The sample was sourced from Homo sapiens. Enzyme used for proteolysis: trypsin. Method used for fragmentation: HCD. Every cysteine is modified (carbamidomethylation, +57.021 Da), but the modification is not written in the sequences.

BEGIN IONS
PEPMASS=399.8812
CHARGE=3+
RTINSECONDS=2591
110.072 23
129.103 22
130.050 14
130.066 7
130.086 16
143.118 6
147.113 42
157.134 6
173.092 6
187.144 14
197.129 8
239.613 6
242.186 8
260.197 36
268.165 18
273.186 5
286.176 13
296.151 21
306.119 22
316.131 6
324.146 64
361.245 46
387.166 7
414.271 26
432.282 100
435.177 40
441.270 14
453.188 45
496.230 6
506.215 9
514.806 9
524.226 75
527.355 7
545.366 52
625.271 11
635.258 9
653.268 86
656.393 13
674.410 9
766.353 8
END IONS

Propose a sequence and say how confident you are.
HWEAELATLK
Chance of being right: 0.99

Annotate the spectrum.
432.282 (y4) | 653.268 (b5) | 524.226 (b4) | 324.146 (b2) | 545.366 (y5) | 361.245 (y3) | 453.188 (b3) | 147.113 (y1) | 435.177 (b3-H2O) | 260.197 (y2) | 414.271 (y4-H2O) | 110.072 (imm. H) | 129.103 (y1-H2O) | 296.151 (a2) | 268.165 (internal LAT-H2O) | 130.086 (y1-NH3) | 286.176 (internal LAT) | 656.393 (y6-H2O) | 625.271 (a5) | 506.215 (b4-H2O) | 635.258 (b5-H2O) | 674.410 (y6) | 766.353 (b6) | 242.186 (y2-H2O) | 387.166 (internal WEA) | 527.355 (y5-H2O) | 316.131 (internal WE) | 173.092 (internal AT) | 496.230 (a4) | 273.186 (y5²⁺)